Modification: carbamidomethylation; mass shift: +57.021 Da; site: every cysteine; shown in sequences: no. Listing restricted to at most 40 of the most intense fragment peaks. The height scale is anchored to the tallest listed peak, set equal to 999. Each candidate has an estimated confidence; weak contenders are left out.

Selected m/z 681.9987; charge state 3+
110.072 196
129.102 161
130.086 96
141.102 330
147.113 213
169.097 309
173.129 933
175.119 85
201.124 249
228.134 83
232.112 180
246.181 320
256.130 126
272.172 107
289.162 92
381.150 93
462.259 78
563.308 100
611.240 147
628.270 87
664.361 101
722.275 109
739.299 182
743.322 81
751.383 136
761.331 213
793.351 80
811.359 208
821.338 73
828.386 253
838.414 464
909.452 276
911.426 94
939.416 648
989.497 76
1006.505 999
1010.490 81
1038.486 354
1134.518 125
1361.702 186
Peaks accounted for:
147.113 y(1)
246.181 y(2)
462.259 y(4)
563.308 y(5)
751.383 y(7)
838.414 y(8)
909.452 y(9)
1006.505 y(10)
201.124 b(2)
811.359 b(7)
939.416 b(8)
1038.486 b(9)
129.102 y(1)-H2O
130.086 y(1)-NH3
793.351 b(7)-H2O
173.129 a(2)
911.426 a(8)
1010.490 a(9)
141.102 internal PA-CO
169.097 internal PA
228.134 internal QV
256.130 internal PAS
381.150 internal HDQ
110.072 H immonium
Proposed peptide: SIQTEHDQVPASSTTTDVK, confident, 99%
Modified residues: none; Chemical formula: C84H138N24O35; Monoisotopic mass: 2042.9756 Da; Mass error: -0.7 ppm; Cleavages seen: 11 of 18; Precursor neutral mass: 2042.974 Da; Order taken from the database: S1-I2, Q3-D7, S13-T14, T16-D17

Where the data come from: The study's record names Spodoptera frugiperda and Trichoplusia ni. Sample details: strain: Sf21; material: cells; extract: tryptic peptides, high pH reversed-phase prefractionated; method: MaxQuant Andromeda peak list, HCD FTMS. The peptides come from proteins digested with trypsin. Peaks come from MaxQuant's processed lists, in which most multiply charged fragments are given as 1+.